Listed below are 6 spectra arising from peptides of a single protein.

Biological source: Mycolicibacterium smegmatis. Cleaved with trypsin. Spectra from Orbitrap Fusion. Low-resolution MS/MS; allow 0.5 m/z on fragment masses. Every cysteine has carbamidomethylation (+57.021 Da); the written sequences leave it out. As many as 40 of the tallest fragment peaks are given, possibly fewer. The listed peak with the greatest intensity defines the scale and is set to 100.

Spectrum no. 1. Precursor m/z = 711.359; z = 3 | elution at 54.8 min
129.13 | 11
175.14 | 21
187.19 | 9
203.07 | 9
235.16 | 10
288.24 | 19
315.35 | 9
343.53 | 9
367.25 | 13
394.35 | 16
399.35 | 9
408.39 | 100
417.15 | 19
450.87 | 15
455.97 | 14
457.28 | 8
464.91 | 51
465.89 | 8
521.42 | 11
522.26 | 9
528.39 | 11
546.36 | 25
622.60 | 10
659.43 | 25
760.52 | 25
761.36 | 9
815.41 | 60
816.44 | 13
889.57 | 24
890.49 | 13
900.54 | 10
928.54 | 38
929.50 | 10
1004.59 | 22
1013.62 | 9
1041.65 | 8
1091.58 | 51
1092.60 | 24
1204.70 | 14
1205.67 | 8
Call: RYHATGELLSDETIEELR, probability 0.99
Explained peaks: a1 at 129.13, y1 at 175.14, y2 at 288.24, b5(2+) at 315.35, y3-H2O at 399.35, b7(2+) at 408.39, b3 at 457.28, b8(2+) at 464.91, b9(2+) at 521.42, b4 or y4-H2O at 528.39, y4 at 546.36, b11(2+) at 622.60, y5 at 659.43, y6 at 760.52, y6 iso1 at 761.36, b7 at 815.41, b7 iso1 at 816.44, y7 at 889.57, y7 iso1 at 890.49, a8 at 900.54, b8 at 928.54, b8 iso1 at 929.50, y8 at 1004.59, b9 at 1041.65, y9 at 1091.58, y9 iso1 at 1092.60, y10 at 1204.70, y10 iso1 at 1205.67

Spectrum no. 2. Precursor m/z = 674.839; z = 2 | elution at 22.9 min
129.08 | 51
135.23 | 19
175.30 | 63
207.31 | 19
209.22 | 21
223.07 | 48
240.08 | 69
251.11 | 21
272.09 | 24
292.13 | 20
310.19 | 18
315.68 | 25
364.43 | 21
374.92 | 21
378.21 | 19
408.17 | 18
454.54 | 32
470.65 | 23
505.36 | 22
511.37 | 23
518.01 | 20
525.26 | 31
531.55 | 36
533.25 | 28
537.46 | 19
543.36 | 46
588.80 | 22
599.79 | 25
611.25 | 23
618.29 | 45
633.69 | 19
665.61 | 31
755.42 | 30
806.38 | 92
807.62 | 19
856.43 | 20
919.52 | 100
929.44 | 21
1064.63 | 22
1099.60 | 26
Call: GDEKLSTSAVGER, probability 0.99
Explained peaks: y1 at 175.30, b6(2+) at 315.68, b5-H2O at 525.26, y5 at 531.55, b5 at 543.36, y11(2+) at 588.80, y6 at 618.29, parent-H2O(2+) at 665.61, y8 at 806.38, y9 at 919.52

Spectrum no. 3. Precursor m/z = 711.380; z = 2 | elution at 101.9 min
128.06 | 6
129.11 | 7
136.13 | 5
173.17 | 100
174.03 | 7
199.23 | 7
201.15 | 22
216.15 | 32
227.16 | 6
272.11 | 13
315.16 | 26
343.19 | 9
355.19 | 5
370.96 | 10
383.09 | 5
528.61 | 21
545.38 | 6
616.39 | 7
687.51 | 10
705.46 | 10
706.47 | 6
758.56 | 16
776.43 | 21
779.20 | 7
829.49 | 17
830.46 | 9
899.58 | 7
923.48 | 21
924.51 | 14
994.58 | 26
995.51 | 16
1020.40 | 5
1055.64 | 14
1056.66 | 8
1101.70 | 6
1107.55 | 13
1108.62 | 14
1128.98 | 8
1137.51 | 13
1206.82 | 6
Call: TNVLAFAGSLWSR, probability 0.99
Explained peaks: b2-NH3 at 199.23, b2 at 216.15, b3 at 315.16, y10-H2O(2+) at 545.38, y6 at 705.46, y7 at 776.43, y8 at 923.48, y8 iso1 at 924.51, y9 at 994.58, y9 iso1 at 995.51, y10 at 1107.55, y11 at 1206.82

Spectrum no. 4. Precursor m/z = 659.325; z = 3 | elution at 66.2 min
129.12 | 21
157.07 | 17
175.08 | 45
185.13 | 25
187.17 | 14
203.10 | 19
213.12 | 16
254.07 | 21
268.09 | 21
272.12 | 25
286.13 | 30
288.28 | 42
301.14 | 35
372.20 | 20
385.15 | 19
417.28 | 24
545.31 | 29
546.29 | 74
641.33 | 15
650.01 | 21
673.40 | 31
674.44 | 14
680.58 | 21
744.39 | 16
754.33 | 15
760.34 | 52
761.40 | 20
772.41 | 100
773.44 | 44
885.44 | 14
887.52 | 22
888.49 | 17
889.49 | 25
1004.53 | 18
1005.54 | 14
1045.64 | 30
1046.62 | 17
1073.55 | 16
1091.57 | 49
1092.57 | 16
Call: YHATGELLSDETIEELR, probability 0.99
Explained peaks: y1-H2O at 157.07, y1 at 175.08, y2 at 288.28, b2 at 301.14, b3 at 372.20, y3 at 417.28, y4 at 546.29, b6-H2O or y5-H2O at 641.33, a7 at 744.39, b7-H2O at 754.33, y6 at 760.34, y6 iso1 at 761.40, b7 at 772.41, b7 iso1 at 773.44, b8 at 885.44, y7 at 889.49, y8 at 1004.53, y8 iso1 at 1005.54, y9-H2O at 1073.55, y9 at 1091.57, y9 iso1 at 1092.57

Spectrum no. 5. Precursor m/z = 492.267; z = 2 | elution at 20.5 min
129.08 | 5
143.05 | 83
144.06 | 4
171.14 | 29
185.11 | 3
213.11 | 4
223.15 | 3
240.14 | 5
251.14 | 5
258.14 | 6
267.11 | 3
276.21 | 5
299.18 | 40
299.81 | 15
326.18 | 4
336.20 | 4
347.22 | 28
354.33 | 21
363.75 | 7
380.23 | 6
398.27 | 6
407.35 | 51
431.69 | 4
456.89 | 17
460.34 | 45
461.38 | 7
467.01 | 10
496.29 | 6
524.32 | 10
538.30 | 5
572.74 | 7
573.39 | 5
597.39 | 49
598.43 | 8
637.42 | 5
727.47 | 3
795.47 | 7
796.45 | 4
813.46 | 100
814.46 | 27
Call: AVSEHLATR, probability 0.99
Explained peaks: a2 at 143.05, b2 at 171.14, b3-H2O at 240.14, b3 at 258.14, y2 at 276.21, y5(2+) at 299.18, y3 at 347.22, y6(2+) at 363.75, y7(2+) at 407.35, y8(2+) at 456.89, y4 at 460.34, y4 iso1 at 461.38, a5 at 496.29, b5 at 524.32, y5 at 597.39, y5 iso1 at 598.43, b6 at 637.42, y7-H2O at 795.47, y7 at 813.46, y7 iso1 at 814.46

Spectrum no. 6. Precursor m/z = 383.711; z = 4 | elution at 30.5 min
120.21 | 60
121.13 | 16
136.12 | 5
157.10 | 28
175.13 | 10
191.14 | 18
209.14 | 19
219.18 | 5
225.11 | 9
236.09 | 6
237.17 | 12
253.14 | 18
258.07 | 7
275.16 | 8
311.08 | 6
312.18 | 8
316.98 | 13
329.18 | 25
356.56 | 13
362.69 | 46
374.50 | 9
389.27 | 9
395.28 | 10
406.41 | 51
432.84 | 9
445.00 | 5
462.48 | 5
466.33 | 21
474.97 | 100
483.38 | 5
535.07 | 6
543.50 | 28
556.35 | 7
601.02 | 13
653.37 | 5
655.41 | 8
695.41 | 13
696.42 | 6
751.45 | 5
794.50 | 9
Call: FALDHHVNLRPGR, probability 0.99
Explained peaks: immonium F at 120.21, y1-H2O at 157.10, y1 at 175.13, a2 at 191.14, b2 at 219.18, y8(3+) at 316.98, y3 at 329.18, y6(2+) at 356.56, y9(3+) at 362.69, y7(2+) at 406.41, y12(3+) at 462.48, y8(2+) at 474.97, y9(2+) at 543.50, a5 at 556.35, y10(2+) at 601.02, y6-NH3 at 695.41, y6-NH3 iso1 at 696.42, y7-NH3 at 794.50

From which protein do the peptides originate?
3-isopropylmalate dehydrogenase (leuB, I7G821).

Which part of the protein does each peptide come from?
RYHATGELLSDETIEELR (45-62), YHATGELLSDETIEELR (46-62), FALDHHVNLRPGR (92-104), TNVLAFAGSLWSR (183-195), AVSEHLATR (314-322), GDEKLSTSAVGER (323-335).

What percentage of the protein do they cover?
Residues covered: 66; residues in the protein: 340; coverage: 19%.